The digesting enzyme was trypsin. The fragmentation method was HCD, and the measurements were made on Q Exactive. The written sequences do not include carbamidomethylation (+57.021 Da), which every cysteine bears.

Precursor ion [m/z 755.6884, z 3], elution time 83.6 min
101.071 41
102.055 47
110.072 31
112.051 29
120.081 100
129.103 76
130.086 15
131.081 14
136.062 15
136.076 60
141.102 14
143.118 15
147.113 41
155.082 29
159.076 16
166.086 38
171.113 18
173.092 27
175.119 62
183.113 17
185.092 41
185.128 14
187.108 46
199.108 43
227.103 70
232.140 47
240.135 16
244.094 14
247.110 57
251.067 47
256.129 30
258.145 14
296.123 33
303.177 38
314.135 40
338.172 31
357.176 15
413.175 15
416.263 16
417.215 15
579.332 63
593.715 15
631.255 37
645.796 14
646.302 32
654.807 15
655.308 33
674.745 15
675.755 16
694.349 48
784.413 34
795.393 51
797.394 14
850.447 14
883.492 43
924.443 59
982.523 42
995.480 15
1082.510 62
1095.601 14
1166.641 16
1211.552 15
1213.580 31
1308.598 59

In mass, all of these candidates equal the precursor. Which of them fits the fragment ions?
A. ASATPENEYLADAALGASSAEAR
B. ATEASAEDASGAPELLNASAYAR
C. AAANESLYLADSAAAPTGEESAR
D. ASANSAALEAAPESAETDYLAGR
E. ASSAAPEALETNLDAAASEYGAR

The answer is ASANSAALEAAPESAETDYLAGR, option D.

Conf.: 0.90
Ions assigned: 175.119 is y1; 232.140 is y2; 303.177 is y3; 416.263 is y4; 694.349 is y6; 795.393 is y7; 924.443 is y8; 995.480 is y9; 1082.510 is y10; 1211.552 is y11; 1308.598 is y12; 654.807 is y12^2; 159.076 is b2; 645.796 is y12-H2O^2; 413.175 is b5-H2O; 131.081 is a2; 240.135 is int AAP; 296.123 is int PES-H2O; 314.135 is int PES; 102.055 is E immonium; 136.076 is Y immonium